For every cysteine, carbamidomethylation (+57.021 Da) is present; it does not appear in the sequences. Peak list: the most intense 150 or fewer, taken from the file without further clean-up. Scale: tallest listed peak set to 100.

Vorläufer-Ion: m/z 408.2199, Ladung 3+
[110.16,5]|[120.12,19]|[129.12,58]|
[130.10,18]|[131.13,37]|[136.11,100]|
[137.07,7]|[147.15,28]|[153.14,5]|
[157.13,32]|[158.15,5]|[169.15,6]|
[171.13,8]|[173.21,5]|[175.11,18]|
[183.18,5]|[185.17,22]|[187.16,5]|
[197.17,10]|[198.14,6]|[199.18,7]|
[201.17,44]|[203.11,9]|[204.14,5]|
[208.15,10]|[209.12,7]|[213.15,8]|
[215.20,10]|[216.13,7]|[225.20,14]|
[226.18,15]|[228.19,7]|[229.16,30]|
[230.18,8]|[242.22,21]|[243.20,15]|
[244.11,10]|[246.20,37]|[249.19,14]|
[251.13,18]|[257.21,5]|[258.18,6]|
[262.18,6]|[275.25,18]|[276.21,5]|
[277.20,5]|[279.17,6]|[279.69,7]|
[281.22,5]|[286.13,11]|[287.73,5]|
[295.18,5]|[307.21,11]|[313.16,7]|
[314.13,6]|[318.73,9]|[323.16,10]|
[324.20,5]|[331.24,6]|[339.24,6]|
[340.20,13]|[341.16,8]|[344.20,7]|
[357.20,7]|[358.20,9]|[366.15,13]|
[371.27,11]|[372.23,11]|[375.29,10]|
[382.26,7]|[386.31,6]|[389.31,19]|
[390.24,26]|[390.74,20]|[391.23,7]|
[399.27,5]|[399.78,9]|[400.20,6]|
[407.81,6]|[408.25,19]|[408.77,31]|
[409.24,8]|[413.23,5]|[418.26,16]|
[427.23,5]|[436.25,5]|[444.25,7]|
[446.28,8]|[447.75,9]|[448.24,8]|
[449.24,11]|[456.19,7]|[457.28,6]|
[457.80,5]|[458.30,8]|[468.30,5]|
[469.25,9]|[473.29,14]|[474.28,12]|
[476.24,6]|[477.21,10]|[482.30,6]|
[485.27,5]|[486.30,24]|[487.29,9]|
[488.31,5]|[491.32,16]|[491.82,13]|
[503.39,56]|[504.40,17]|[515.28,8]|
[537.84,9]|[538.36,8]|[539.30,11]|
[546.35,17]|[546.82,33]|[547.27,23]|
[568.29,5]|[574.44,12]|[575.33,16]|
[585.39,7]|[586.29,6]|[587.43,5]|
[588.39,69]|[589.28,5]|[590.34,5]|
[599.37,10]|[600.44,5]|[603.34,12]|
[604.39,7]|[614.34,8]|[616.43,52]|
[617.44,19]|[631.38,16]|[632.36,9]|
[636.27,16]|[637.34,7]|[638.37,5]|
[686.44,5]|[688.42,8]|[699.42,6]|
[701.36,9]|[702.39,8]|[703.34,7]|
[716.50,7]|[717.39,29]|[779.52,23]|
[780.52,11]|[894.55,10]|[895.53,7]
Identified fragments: imm(Y) = 136.11, y1-H2O = 129.12, y4 = 503.39, y5 = 616.43, y1 = 147.15, y6++ = 390.24, y4-NH3 = 486.30, y6 = 779.52, b2 = 242.22, y3 = 389.31, y5 13C = 617.44, y2 = 275.25, y4 13C = 504.40, y8++ = 491.32, b2-NH3 = 225.20, y6 13C = 780.52, y3-H2O = 371.27, y7 = 894.55, y4-NH3 13C = 487.29, y7++ = 447.75, b4 = 444.25
Proposed sequence: LQSDYLNNKK
Posterior probability: 0.99
Also possible: nothing close
Chemical formula: C53H87N15O18 | Backbone bonds with an ion: 8 of 9 | Organism: Nitrosopumilus maritimus | Observed mass: 1221.638 Da

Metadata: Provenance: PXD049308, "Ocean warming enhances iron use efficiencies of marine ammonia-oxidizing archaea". Source species: Nitrosopumilus maritimus SCM1. Sample conditions: strain: SCM1; material: whole cells; medium: trace metal clean medium with 1 mM ammonia. The sample was digested using trypsin. Instrument used: Orbitrap Fusion. Low-resolution MS/MS; allow 0.5 m/z on fragment masses.